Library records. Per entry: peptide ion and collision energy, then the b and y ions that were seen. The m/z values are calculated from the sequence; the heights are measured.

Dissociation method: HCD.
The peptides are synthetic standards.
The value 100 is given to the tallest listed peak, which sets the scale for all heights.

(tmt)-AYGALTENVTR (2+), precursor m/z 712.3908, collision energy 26
1249.663(16.7)(b10)  1148.615(33.3)(b9)  1123.574(66.7)(y10)  1049.547(33.3)(b8)  960.511(50.0)(y9)  935.504(50.0)(b7)  832.452(16.7)(y7)  806.461(33.3)(b6)
719.368(16.7)(y6)  705.413(50.0)(b5)  592.329(33.3)(b4)  521.292(16.7)(b3)  489.278(66.7)(y4)  464.271(50.0)(b2)  301.207(100.0)(b1)  175.119(66.7)(y1)

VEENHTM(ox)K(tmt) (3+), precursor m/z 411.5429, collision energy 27
624.359(10.0)(y3)  567.277(100.0)(y7^2)  523.311(8.0)(y2)  502.755(46.0)(y6^2)  438.234(13.0)(y5^2)  381.212(17.0)(y4^2)  376.276(9.0)(y1)  229.118(16.0)(b2)

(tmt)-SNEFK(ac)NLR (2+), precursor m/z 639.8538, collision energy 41
991.505(2.0)(b6)  877.462(3.0)(b5)  848.462(1.0)(y6)  719.420(6.0)(y5)  707.356(14.0)(b4)  572.352(4.0)(y4)  560.288(34.0)(b3)  431.245(15.0)(b2)
402.246(8.0)(y3)  317.202(19.0)(b1)  288.203(15.0)(y2)  175.119(100.0)(y1)